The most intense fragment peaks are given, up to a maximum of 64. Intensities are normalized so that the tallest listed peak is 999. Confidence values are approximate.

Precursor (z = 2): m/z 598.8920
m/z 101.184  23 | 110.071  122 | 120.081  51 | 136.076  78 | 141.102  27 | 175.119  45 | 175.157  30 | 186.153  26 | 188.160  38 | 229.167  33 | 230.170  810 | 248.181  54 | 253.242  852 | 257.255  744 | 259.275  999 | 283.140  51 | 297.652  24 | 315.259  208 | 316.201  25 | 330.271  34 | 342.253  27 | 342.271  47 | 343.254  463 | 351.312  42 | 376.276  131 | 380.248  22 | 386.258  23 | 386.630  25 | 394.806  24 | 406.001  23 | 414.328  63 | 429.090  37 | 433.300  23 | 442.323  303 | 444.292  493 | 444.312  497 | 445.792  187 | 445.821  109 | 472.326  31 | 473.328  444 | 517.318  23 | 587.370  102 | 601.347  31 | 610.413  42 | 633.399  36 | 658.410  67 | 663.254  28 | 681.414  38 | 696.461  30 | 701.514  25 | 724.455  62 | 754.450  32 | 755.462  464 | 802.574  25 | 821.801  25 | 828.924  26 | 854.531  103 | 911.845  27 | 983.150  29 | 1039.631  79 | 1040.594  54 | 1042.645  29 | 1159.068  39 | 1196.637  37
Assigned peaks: 376.28 y_1+ +K(tmt), 473.33 y_2+ +P, 587.37 y_3+ +N, 658.41 y_4+ +A, 755.46 y_5+ +P, 854.53 y_6+ +V, 343.25 b_1+ +(tmt)-I, 442.32 b_2+ +V, 610.41 b_4+ +PA, 724.46 b_5+ +N, 315.26 a_1+, 414.33 a_2+, 696.46 a_5+, 283.14 int(PAN), 230.17 cleaved tag
Best candidate: (tmt)-IVPANPK(tmt)
ID confidence: almost certain, 99%
Elemental formula: C50[13C]8H99N11[15N]2O13 | Calculated monoisotopic mass: 1195.7694 Da | Cleavages seen: 6 of 6 | Neutral mass: 1195.769 Da

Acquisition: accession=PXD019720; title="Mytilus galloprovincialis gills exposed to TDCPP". The sample is from Mytilus galloprovincialis. The proteins had been digested by trypsin. Instrument: LTQ Orbitrap Elite.